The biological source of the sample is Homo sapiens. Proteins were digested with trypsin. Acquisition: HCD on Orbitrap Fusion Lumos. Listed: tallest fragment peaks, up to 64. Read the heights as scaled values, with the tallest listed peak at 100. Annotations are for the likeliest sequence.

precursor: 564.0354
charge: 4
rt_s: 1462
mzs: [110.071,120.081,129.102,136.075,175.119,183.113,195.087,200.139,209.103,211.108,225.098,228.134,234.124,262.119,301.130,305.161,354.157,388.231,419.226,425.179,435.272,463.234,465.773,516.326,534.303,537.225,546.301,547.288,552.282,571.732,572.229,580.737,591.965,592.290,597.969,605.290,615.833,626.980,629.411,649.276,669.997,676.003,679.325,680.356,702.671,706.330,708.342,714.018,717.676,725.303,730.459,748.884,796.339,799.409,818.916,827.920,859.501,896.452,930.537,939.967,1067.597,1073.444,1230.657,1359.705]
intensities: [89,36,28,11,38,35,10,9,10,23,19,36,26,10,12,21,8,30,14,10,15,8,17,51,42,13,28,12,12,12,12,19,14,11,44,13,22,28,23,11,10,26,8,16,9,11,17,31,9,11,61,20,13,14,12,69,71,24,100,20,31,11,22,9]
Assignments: 175.12 [y1 +R]; 388.23 [y3 +NV]; 516.33 [y4 +K]; 629.41 [y5 +I]; 730.46 [y6 +T]; 859.50 [y7 +E]; 930.54 [y8 +A]; 465.77 [y8(2+)]; 1067.60 [y9 +H]; 534.30 [y9(2+)]; 1230.66 [y10 +Y]; 615.83 [y10(2+)]; 1359.71 [y11 +E]; 680.36 [y11(2+)]; 748.88 [y12(2+) +H]; 799.41 [y13(2+) +T]; 827.92 [y14(2+) +G]; 552.28 [y14(3+)]; 896.45 [y15(2+) +H]; 597.97 [y15(3+)]; 939.97 [y16(2+) +S]; 626.98 [y16(3+)]; 676.00 [y17(3+) +F]; 714.02 [y18(3+) +N]; 228.13 [b2 +LN]; 818.92 [y14-H2O(2+)]; 211.11 [b2-NH3]; 200.14 [a2]; 195.09 [HG internal]; 209.10 [HA internal]; 225.10 [SH internal]; 234.12 [NF-CO internal]; 262.12 [NF internal]; 301.13 [YH internal]; 425.18 [GTHE internal]; 110.07 [imm(H)]; 120.08 [imm(F)]; 136.08 [imm(Y)]
Best hit: LNFSHGTHEYHAETIKNVR
Confidence in the match: secure
Could also be: none
Formula: C99H149N31O30; Calculated monoisotopic mass: 2252.1087 Da; Error: +1.7 ppm; Backbone bonds with an ion: 17 of 18; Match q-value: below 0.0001; Protein match: Pyruvate kinase PKM (PKM, P14618); Location: 74-92; Species: Homo sapiens; Measured neutral mass: 2252.112 Da; Order not fixed by the main ion series: N17-V18